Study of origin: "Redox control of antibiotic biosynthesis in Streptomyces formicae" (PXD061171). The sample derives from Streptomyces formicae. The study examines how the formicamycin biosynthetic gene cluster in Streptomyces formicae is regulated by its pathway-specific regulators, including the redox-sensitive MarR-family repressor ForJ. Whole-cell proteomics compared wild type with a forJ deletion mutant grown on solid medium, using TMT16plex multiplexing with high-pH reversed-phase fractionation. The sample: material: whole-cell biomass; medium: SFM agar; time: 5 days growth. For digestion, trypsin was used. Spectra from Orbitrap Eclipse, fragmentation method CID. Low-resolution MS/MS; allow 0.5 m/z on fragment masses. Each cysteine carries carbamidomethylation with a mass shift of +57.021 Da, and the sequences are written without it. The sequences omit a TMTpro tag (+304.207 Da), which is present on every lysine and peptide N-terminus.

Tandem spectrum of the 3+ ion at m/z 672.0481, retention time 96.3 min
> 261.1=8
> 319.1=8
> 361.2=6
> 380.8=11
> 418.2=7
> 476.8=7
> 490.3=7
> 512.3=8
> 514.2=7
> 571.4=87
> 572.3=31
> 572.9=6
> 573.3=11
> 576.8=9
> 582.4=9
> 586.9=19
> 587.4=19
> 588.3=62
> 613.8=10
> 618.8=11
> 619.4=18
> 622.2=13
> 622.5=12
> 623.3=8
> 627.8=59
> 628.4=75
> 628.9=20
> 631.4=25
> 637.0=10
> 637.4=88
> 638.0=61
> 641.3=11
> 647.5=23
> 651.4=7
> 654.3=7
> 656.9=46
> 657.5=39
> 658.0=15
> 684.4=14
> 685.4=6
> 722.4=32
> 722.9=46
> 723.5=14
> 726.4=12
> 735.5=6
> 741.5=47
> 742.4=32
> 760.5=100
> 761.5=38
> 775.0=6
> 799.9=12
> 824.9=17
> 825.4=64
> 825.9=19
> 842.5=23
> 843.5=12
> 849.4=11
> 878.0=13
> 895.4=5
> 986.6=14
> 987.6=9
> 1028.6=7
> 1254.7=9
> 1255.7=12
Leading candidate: LGTALPEWTGLPLGER
Certainty: confident
Chemical formula: C86[13C]7H149N21[15N]2O26
Theoretical neutral mass: 2013.1220 Da
Mass error: +0.3 ppm
Intensity explained: 48%
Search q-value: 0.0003
Protein: N-acetylglucosamine-6P-responsive transcriptional repressor NagC, ROK family (KY5_0415, A0A291Q1N2)
Organism: Streptomyces formicae
Precursor neutral mass: 2013.122 Da
Order taken from the database: L1-A4, P6-E7, P12-L13, G14-R16
Fragment annotation:
m/z 361.2: y3+
m/z 571.4: y5+
m/z 572.3: y5+ isotope
m/z 586.9: b8++
m/z 627.8: y11++
m/z 637.4: b9++
m/z 647.5: b4+
m/z 656.9: b10-H2O++
m/z 684.4: y6+
m/z 685.4: y6+ isotope
m/z 722.9: b11++
m/z 741.5: y7+
m/z 760.5: b5+
m/z 761.5: b5+ isotope
m/z 842.5: y8+
m/z 843.5: y8+ isotope
m/z 986.6: b7+
m/z 987.6: b7+ isotope
m/z 1028.6: y9+
m/z 1254.7: y11+
m/z 1255.7: b9-H2O+